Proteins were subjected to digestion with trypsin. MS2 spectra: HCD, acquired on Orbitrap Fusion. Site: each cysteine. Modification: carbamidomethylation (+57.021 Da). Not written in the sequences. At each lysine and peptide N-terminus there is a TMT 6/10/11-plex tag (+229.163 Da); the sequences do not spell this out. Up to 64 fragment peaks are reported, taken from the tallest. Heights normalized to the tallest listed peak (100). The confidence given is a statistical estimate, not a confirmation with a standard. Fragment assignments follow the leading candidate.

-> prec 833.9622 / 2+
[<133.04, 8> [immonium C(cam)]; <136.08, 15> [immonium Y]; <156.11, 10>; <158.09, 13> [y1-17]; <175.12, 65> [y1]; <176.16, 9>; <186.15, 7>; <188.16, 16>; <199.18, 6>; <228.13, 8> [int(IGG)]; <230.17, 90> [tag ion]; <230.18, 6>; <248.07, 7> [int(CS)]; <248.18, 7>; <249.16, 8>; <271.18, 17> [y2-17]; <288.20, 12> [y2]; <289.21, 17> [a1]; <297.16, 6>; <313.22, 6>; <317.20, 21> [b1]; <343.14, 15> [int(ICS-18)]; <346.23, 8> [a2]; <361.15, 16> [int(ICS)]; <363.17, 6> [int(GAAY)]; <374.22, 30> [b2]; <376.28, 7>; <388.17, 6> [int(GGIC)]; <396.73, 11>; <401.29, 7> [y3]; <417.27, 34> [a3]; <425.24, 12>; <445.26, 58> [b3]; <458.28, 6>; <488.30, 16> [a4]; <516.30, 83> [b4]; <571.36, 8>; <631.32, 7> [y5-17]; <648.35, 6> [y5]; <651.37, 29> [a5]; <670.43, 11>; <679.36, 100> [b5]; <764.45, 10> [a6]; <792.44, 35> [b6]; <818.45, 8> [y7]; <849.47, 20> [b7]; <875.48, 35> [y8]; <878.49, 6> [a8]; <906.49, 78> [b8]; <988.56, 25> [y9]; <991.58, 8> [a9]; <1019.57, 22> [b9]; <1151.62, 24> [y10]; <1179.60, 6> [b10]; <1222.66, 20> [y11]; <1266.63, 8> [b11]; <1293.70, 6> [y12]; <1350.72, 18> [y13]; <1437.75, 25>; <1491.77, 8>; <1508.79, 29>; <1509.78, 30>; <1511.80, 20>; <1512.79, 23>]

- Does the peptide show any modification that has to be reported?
  No, there is none to report.

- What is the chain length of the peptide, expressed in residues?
  14 residues long.

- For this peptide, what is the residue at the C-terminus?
  R, that is, arginine.

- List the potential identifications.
  1. SGAAYIGGICSLLR | almost certain

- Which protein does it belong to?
  ADAM metallopeptidase domain 22 (Adam22, A0A8I5Y6E8), residues 337 to 350; number of other genes with the same peptide: 2.

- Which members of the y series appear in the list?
  y1, y2, y3, y5, y7, y8, y9, y10, y11, y12 and y13.

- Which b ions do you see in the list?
  b1, b2, b3, b4, b5, b6, b7, b8, b9, b10 and b11.